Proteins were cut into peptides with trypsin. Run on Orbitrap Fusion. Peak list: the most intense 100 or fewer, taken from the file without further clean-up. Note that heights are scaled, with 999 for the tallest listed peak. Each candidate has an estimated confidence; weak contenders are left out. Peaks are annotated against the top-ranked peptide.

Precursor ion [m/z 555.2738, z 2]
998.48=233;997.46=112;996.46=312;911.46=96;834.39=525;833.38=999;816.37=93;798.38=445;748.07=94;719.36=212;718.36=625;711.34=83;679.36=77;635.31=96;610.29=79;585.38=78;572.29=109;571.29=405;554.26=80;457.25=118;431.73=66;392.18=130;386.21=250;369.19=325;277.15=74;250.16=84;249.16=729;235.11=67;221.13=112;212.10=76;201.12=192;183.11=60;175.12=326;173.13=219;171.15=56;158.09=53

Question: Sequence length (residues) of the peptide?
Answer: Its length is 9 residues.

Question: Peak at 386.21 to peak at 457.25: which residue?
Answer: Subtraction gives 71.04, which matches the residue mass of alanine (A) (71.04).

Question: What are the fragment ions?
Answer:
158.09: y1-NH3+
175.12: y1+
212.10: PN internal
249.16: a2+
250.16: a2+ M+1
277.15: b2+
369.19: y3-NH3+
386.21: y3+
392.18: b3+
457.25: y4+
571.29: y5+
572.29: y5+ M+1
718.36: y6+
719.36: y6+ M+1
833.38: y7+
834.39: y7+ M+1
996.46: y8+
997.46: y8+ M+1

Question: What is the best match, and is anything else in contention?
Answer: LYDFNAPNR
Probability correct: 99%

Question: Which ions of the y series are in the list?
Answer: y1, y3, y4, y5, y6, y7 and y8.

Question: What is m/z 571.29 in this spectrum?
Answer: You are looking at y5+ at m/z 571.29, which corresponds to the last 5 residues (NAPNR), charge 1+.